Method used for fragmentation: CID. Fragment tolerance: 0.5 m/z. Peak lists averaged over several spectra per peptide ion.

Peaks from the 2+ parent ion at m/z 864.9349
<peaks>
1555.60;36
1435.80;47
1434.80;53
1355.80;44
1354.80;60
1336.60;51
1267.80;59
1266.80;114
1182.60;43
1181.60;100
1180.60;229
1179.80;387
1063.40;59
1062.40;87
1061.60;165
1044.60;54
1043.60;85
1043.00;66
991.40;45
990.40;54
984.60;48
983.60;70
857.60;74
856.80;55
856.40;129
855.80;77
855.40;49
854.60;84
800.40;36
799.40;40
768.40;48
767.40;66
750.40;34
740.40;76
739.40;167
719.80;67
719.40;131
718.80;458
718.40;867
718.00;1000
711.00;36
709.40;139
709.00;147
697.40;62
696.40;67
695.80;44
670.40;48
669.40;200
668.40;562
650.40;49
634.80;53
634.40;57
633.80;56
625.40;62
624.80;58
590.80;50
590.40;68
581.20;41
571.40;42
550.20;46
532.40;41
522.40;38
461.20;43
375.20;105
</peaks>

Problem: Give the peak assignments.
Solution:
  375.20 y3
  522.40 a5
  532.40 b5-H2O
  550.20 b5
  571.40 y5
  590.40 y11²⁺
  650.40 y6-H2O
  668.40 y6
  669.40 y6 13C
  709.00 y14-H2O²⁺
  718.00 y14²⁺
  739.40 y7
  740.40 y7 13C
  854.60 y8
  855.40 y8 13C
  983.60 y9
  984.60 y9 13C
  990.40 b9
  1043.60 b10-H2O
  1044.60 b10-H2O 13C
  1061.60 b10
  1062.40 b10 13C
  1179.80 y11
  1266.80 y12
  1267.80 y12 13C
  1336.60 b13-H2O
  1354.80 b13
  1355.80 b13 13C
  1434.80 y14
  1435.80 y14 13C

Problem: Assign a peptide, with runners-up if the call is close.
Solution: MYPASPVEDAPPVSLR
ID confidence: firm

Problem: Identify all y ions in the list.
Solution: y3, y5, y6, y7, y8, y9, y11, y12 and y14.

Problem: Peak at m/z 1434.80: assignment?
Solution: For m/z 1434.80, the assignment is y14: the last 14 residues (PASPVEDAPPVSLR), charge 1+.